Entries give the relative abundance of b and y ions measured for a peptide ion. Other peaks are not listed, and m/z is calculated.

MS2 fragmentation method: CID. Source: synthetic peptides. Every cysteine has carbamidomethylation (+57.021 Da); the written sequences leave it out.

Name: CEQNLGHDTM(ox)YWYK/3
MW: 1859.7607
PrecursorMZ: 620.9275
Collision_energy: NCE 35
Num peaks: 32
290.081 14 b2+
310.176 6 y2+
330.163 4 y4++
418.139 7 b3+
420.177 8 b7++
454.205 4 y6++
477.690 12 b8++
496.255 14 y3+
511.718 8 y7++
528.214 13 b9++
532.182 12 b4+
601.732 10 b10++
608.758 100 y9++
645.266 18 b5+
659.319 6 y4+
665.300 22 y10++
683.264 7 b11++
702.288 5 b6+
722.322 49 y11++
776.303 12 b12++
786.351 59 y12++
806.354 8 y5+
839.346 3 b7+
850.872 10 y13++
857.835 9 b13++
907.402 11 y6+
954.373 4 b8+
1022.429 17 y7+
1055.421 1 b9+
1159.488 1 y8+
1216.509 2 y9+
1551.599 1 b12+

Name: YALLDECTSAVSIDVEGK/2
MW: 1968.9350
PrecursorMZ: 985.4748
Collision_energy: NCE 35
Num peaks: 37
333.177 5 y3+
348.192 5 b3+
432.245 9 y4+
459.251 1 y9++
461.276 3 b4+
547.272 60 y5+
553.290 1 y11++
576.303 7 b5+
633.306 1 y12++
660.356 19 y6+
697.827 1 y13++
705.345 6 b6+
747.388 100 y7+
755.341 1 y14++
811.883 10 y15++
846.457 58 y8+
865.376 8 b7+
868.425 25 y16++
903.943 2 y17++
917.494 36 y9+
966.424 7 b8+
1004.526 33 y10+
1053.456 8 b9+
1105.573 32 y11+
1124.493 19 b10+
1223.561 43 b11+
1265.604 34 y12+
1310.593 12 b12+
1394.647 26 y13+
1423.677 27 b13+
1509.674 47 y14+
1538.704 9 b14+
1622.758 11 y15+
1637.773 10 b15+
1735.842 1 y16+
1766.815 11 b16+
1823.837 1 b17+

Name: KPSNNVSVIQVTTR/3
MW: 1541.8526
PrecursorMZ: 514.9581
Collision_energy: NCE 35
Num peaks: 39
157.097 1 b3++
175.119 4 y1+
189.111 1 y3++
214.119 1 b4++
226.155 1 b2+
238.645 2 y4++
271.140 1 b5++
276.167 23 y2+
302.674 14 y5++
313.187 1 b3+
320.674 14 b6++
359.216 34 y6++
364.190 10 b7++
377.214 78 y3+
408.751 12 y7++
413.725 15 b8++
427.230 2 b4+
452.267 10 y8++
470.267 43 b9++
476.283 89 y4+
501.801 2 y9++
534.296 34 b10++
541.273 12 b5+
583.830 40 b11++
604.341 100 y5+
615.844 1 y11++
634.354 22 b12++
640.341 14 b6+
659.360 2 y12++
684.878 7 b13++
707.886 1 y13++
717.425 41 y6+
727.373 13 b7+
816.494 10 y7+
826.442 47 b8+
903.526 20 y8+
939.526 15 b9+
1067.584 1 b10+
1166.653 1 b11+

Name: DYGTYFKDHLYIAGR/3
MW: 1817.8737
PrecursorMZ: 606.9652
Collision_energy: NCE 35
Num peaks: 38
175.119 1 y1+
232.140 1 y2+
279.098 5 b2+
290.166 1 y5++
303.178 5 y3+
336.119 3 b3+
346.708 2 y6++
415.238 5 y7++
416.262 19 y4+
437.167 3 b4+
438.200 1 b7++
472.751 3 y8++
495.714 3 b8++
536.799 6 y9++
564.243 15 b9++
579.325 51 y5+
600.230 1 b5+
610.333 2 y10++
620.785 10 b10++
691.864 50 y11++
692.409 50 y6+
702.317 6 b11++
742.388 11 y12++
747.298 1 b6+
758.859 3 b12++
770.899 100 y13++
794.378 1 b13++
822.888 1 b14++
829.468 3 y7+
852.431 1 y14++
875.393 1 b7+
944.495 4 y8+
990.420 2 b8+
1072.590 1 y9+
1127.479 4 b9+
1219.658 1 y10+
1240.563 1 b10+
1403.627 1 b11+

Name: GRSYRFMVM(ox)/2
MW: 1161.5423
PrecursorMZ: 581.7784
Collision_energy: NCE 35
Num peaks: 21
166.053 15 y1+
214.130 15 b2+
265.122 5 y2+
301.162 5 b3+
310.667 13 b5++
350.169 4 y5++
384.201 6 b6++
396.162 13 y3+
464.225 9 b4+
475.217 30 y7++
499.255 25 b8++
543.231 8 y4+
553.268 100 y8++
620.326 9 b5+
699.332 4 y5+
767.395 4 b6+
862.395 7 y6+
898.435 12 b7+
949.427 26 y7+
997.504 81 b8+
1105.528 1 y8+

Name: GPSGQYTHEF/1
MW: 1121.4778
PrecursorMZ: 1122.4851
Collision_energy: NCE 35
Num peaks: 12
427.194 1 b5+
432.188 7 y3+
533.235 7 y4+
590.257 3 b6+
691.305 3 b7+
696.299 7 y5+
824.357 2 y6+
828.363 40 b8+
881.379 17 y7+
957.406 100 b9+
968.411 14 y8+
1065.464 3 y9+